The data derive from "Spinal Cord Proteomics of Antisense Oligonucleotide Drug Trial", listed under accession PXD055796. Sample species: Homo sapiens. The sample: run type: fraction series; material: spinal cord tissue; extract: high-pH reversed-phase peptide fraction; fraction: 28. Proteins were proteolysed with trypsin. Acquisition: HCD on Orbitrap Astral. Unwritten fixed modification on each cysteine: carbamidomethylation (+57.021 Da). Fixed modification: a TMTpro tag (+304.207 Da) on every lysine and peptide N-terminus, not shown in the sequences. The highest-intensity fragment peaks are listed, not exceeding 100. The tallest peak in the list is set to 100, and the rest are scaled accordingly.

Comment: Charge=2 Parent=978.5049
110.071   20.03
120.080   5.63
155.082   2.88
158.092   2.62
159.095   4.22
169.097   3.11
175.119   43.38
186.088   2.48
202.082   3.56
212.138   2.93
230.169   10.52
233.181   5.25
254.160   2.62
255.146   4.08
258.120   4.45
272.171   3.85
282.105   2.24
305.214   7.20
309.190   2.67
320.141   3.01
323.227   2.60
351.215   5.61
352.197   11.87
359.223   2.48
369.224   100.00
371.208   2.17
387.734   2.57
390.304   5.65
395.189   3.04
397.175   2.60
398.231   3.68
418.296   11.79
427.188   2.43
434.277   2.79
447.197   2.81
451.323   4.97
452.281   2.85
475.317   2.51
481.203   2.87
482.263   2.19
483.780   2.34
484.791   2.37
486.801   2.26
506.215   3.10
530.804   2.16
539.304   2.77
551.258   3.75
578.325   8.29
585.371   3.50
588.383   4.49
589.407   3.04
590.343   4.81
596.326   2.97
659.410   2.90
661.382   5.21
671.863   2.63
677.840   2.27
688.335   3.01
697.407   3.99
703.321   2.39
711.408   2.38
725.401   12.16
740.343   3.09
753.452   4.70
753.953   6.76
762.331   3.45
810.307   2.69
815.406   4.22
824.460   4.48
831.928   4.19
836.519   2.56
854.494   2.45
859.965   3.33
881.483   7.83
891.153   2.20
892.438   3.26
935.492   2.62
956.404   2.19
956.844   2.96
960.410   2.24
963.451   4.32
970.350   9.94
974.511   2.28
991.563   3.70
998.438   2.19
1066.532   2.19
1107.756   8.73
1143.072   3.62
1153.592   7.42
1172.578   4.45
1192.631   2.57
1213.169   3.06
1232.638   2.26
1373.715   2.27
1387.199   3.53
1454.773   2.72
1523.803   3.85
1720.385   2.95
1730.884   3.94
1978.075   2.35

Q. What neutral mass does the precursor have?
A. By the relation M = (m/z − 1.00728) × 2, M is 1954.995 Da.

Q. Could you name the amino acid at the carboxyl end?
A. Arginine, symbol R.

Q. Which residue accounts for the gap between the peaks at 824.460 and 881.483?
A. The distance between the peaks is 57.023, which fits the residue mass of glycine (G), 57.021.

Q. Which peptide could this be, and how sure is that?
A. LCFVGLM(ox)SMIDPPR 0.95

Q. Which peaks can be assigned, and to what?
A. 175.119 is y1 | 272.171 is y2 | 369.224 is y3 | 815.406 is y7 | 418.296 is b1 | 578.325 is b2 | 725.401 is b3 | 824.460 is b4 | 881.483 is b5 | 158.092 is y1-17 | 254.160 is y2-18 | 255.146 is y2-17 | 351.215 is y3-18 | 352.197 is y3-17 | 390.304 is a1 | 697.407 is a3 | 120.080 is F immonium | 305.214 is intact tag

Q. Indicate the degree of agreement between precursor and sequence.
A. Since the calculated m/z is 978.5074, the error works out to -2.6 ppm.

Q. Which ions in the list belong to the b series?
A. b1, b2, b3, b4 and b5.

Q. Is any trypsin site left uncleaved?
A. Zero.

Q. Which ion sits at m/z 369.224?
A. The peak at m/z 369.224 is assigned to y3, which represents the last 3 residues (PPR), charge 1+.